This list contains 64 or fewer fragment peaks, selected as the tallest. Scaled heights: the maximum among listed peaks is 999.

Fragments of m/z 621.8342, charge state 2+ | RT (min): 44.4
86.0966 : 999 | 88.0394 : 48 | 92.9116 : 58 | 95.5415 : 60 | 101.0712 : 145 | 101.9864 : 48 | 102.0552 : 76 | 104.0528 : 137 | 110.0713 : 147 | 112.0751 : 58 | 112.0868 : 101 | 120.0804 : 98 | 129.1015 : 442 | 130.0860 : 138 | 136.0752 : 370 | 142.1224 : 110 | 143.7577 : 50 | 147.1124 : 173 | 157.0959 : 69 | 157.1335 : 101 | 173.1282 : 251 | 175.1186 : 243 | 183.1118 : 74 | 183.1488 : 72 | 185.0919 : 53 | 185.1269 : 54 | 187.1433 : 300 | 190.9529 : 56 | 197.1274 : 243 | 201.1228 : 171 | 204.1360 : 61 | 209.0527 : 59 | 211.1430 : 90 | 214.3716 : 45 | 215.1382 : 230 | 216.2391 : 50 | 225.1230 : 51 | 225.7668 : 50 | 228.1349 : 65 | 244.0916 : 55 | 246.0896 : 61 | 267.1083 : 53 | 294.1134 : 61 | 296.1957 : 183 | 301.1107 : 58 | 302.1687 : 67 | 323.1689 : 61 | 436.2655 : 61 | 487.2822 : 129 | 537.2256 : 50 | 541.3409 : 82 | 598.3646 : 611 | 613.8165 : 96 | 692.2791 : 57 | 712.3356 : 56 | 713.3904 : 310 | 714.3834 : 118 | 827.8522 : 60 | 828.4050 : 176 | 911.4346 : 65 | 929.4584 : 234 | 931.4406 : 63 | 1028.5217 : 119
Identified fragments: 175.1186 y1, 541.3409 y5, 598.3646 y6, 713.3904 y7, 828.4050 y8, 929.4584 y9, 1028.5217 y10, 215.1382 b2, 911.4346 y9-H2O, 197.1274 b2-H2O, 296.1957 b3-H2O, 187.1433 a2, 173.1282 int(TV-CO), 183.1118 int(TV-H2O), 201.1228 int(TV), 302.1687 int(TVT), 86.0966 Imm-L/I, 88.0394 Imm-D, 112.0868 Imm-R-NH3
Sequences that fit:
* ITVTDN(+0.98)GPGIVR - 0.99
Modifications: deamidation on N6; Chemical formula: C53H91N15O19; Theoretical neutral mass: 1241.6616 Da; Matched intensity: 53%; Bonds covered: 7 of 11; Species: Nitrospira moscoviensis

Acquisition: Sample: Nitrospira moscoviensis. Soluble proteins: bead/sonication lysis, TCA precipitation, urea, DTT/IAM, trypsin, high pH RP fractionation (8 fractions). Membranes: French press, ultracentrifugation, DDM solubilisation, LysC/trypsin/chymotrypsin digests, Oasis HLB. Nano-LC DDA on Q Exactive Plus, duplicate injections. The enzyme used for digestion was trypsin.